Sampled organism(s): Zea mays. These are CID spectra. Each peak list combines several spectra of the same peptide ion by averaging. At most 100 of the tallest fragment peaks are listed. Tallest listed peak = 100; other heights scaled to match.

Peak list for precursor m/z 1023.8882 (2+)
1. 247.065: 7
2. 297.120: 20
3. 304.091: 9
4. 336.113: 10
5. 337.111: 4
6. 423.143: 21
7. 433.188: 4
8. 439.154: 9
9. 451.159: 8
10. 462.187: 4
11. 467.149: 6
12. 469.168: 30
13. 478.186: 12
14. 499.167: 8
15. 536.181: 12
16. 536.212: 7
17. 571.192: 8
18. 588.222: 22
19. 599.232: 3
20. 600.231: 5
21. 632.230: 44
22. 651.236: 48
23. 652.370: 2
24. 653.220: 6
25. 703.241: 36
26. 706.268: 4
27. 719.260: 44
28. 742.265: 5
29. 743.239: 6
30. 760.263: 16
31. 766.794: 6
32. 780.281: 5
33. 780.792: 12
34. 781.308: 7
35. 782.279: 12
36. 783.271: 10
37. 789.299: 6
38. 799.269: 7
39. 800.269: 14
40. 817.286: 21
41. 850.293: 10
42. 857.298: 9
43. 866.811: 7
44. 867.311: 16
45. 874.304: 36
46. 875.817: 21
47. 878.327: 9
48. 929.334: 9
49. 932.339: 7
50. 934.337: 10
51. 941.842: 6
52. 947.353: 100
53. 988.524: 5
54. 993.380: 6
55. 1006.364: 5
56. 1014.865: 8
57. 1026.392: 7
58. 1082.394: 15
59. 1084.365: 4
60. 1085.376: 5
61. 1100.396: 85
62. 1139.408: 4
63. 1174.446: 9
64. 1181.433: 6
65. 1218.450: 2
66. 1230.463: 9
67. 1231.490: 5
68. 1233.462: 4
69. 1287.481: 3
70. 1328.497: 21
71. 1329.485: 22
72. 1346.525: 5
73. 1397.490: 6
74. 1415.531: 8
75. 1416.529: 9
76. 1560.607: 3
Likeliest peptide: QSGEDADGGGPEPMSYGDMF, 99%
Modifications: none
Molecular formula: C84H119N21O35S2
Theoretical neutral mass: 2045.7619 Da
Intensity explained: 72%
Backbone bonds with an ion: 11 of 19
Matched peaks: 947.353 y8, 1100.396 b12, 651.236 internal-PMSYGD, 632.230 y5, 719.260 y6, 874.304 b10, 703.241 b7, 469.168 y4, 588.222 b6, 1329.485 b14 13C, 817.286 b9, 1328.497 b14, 423.143 internal-SYGD, 297.120 y2, 760.263 b8, 1082.394 b12-H2O, 850.293 y7, 336.113 internal-YGD, 304.091 internal-GDM, 1416.529 b15 13C, 929.334 y8-H2O, 1230.463 y11, 439.154 internal-MSYG, 1415.531 b15, 571.192 b6-NH3, 499.167 b5-H2O, 1014.865 parent-H2O 2+, 451.159 y4-H2O, 799.269 b9-H2O, 536.212 internal-PMSYG, 743.239 b8-NH3, 467.149 internal-YGDM, 789.299 a9, 1397.490 b15-H2O, 337.111 internal-YGD 13C, 1287.481 y12